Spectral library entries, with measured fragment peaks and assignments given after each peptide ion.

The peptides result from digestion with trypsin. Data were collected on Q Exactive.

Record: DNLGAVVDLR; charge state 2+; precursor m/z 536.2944
288.20 1.00 "y(2)"
230.08 0.61 "b(2)"
729.43 0.49 "y(7)"
175.12 0.26 "y(1)"
686.42 0.26
299.06 0.23
143.12 0.21 "internal-LG-CO"
587.35 0.20
601.37 0.17 "y(5)"
129.10 0.17
185.06 0.17
285.16 0.16 "internal-NLG"
171.11 0.16 "internal-LG"
232.14 0.14
212.07 0.14 "b(2)-H2O"
672.41 0.13 "y(6)"
213.05 0.13 "b(2)-NH3"
202.08 0.13 "a(2)"
186.12 0.12
120.08 0.11
502.30 0.10 "y(4)"
383.16 0.09 "b(4)-NH3"
842.51 0.09 "y(8)"
228.13 0.09 "internal-NL"
183.15 0.09
474.27 0.09
201.12 0.08
158.09 0.08 "y(1)-NH3"
195.04 0.08
136.08 0.07
185.09 0.07
271.18 0.06 "y(2)-NH3"
785.49 0.06
310.14 0.06
215.14 0.06
240.13 0.05
157.10 0.05
343.16 0.05 "b(3)"
214.12 0.05
199.18 0.05
Match confidence: 99%